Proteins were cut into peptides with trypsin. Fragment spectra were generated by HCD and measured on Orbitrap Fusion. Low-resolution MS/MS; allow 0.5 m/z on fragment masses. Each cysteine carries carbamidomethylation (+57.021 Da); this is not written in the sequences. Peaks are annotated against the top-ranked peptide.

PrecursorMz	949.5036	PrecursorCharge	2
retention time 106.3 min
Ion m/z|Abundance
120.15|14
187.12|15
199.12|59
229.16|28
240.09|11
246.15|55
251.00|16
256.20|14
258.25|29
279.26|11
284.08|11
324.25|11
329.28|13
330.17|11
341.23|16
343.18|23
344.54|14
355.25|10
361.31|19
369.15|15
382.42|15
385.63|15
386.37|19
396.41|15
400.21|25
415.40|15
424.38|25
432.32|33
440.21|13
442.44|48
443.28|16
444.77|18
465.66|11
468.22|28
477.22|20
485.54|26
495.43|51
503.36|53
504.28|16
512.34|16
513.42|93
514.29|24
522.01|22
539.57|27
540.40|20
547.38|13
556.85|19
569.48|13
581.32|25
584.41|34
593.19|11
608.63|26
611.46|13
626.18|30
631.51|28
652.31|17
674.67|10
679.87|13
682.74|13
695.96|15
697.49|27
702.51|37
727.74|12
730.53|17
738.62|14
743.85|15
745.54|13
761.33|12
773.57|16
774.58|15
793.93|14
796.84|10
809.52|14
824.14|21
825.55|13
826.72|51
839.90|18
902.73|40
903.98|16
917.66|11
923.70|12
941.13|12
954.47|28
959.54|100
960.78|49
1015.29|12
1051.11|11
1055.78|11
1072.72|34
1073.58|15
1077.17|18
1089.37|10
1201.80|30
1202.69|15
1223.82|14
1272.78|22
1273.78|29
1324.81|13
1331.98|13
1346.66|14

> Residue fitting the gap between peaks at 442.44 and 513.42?
gap=70.98; residue=alanine (A); residue mass=71.04

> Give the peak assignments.
246.15  y2 +AR
361.31  y3 +D
432.32  y4 +A
503.36  y5 +A
631.51  y6 +Q
702.51  y7 +A
773.57  y8 +A
902.73  y9 +E
959.54  y10 +G
1072.72  y11 +I
1201.80  y12 +E
1272.78  y13 +A
258.25  b3 +SGL
442.44  b5 +LA
513.42  b6 +A
697.49  b8 +LA
826.72  b9 +E
424.38  b5-H2O
495.43  b6-H2O
608.63  b7-H2O
443.28  b5+i
504.28  y5+i
514.29  b6+i
1073.58  y11+i
1202.69  y12+i

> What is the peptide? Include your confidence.
#1 SGLLAALAEIGEAAQAADAR, high